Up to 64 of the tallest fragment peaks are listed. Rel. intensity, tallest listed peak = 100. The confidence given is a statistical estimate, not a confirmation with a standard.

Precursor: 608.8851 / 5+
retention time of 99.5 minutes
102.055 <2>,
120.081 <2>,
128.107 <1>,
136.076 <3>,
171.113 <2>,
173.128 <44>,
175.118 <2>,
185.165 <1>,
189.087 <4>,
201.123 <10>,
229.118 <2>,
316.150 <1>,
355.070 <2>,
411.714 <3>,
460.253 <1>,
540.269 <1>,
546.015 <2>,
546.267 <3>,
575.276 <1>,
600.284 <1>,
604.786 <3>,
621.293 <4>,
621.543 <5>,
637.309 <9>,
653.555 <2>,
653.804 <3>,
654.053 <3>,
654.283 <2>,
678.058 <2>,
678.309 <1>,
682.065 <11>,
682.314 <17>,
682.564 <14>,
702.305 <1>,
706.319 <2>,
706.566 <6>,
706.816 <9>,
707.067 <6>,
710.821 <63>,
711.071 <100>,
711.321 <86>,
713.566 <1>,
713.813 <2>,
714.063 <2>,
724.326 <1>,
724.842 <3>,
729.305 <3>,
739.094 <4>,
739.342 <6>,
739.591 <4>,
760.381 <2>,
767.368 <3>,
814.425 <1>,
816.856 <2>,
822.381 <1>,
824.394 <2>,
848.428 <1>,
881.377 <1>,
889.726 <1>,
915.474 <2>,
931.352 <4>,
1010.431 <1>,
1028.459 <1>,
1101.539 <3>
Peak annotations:
m/z 175.118: y1
m/z 411.714: y6++
m/z 540.269: y8++
m/z 604.786: y9++
m/z 767.368: y12++
m/z 637.309: y15+++
m/z 201.123: b2
m/z 316.150: b3
m/z 173.128: a2
m/z 102.055: E immonium
m/z 120.081: F immonium
m/z 136.076: Y immonium
Peptide: SLDNEWDRDYGRPLDEQESQFRER (probable, 90%)
Molecular formula: C128H190N40O47; Theoretical neutral mass: 3039.3707 Da; Precursor mass error: +6.0 ppm; From protein: YLP motif-containing protein 1 (YLPM1, P49750); Position in protein: 1303-1326; Precursor neutral mass: 3039.389 Da; Residues whose order the peaks leave open: S1-L2, N4-D9, Y10-R12, P13-D15, Q17-E18, S19-E23

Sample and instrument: Material from Homo sapiens was analysed. Experimental condition: material: prostate tissue, FFPE radical prostatectomy; extract: whole cell protein extract, FASP digest; method: super-SILAC spike-in, SAX fractionation, Q Exactive. The protease here was trypsin. Fragmentation = HCD.